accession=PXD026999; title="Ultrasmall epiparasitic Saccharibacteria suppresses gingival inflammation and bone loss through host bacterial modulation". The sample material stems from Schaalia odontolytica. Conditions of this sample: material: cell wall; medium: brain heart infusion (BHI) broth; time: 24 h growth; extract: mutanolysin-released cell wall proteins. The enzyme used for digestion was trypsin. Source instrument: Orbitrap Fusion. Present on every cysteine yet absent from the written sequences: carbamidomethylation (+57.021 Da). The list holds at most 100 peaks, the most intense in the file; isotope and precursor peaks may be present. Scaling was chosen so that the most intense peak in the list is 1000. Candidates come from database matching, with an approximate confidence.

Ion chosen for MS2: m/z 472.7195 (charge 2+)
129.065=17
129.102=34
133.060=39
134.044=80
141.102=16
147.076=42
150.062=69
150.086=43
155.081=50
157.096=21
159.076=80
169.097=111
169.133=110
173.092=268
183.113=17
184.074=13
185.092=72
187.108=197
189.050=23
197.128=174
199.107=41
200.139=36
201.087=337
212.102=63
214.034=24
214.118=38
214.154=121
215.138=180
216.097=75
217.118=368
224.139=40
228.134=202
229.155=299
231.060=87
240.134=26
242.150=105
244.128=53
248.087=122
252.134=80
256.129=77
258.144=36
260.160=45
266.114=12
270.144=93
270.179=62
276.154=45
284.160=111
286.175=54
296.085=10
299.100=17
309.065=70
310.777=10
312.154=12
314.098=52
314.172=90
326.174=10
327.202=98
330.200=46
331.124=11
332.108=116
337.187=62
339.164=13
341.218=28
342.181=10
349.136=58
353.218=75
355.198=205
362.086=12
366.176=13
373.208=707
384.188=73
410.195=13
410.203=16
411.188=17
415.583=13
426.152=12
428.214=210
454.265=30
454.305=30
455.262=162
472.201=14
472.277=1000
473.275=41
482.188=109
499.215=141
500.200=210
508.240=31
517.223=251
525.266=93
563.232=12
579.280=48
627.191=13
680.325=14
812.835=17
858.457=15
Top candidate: AELNPATND (confident)
PTMs: none | Formula: C38H61N11O17 | Precursor error: -0.3 ppm | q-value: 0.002
Fragment annotation:
m/z 134.044: y1
m/z 248.087: y2
m/z 349.136: y3
m/z 517.223: y5
m/z 201.087: b2
m/z 314.172: b3
m/z 428.214: b4
m/z 525.266: b5
m/z 231.060: y2-NH3
m/z 331.124: y3-H2O
m/z 332.108: y3-NH3
m/z 499.215: y5-H2O
m/z 500.200: y5-NH3
m/z 410.203: b4-H2O
m/z 411.188: b4-NH3
m/z 508.240: b5-NH3
m/z 579.280: b6-NH3
m/z 680.325: b7-NH3
m/z 173.092: a2
m/z 286.175: a3
m/z 252.134: int PAT-H2O
m/z 270.144: int PAT
m/z 384.188: int NPAT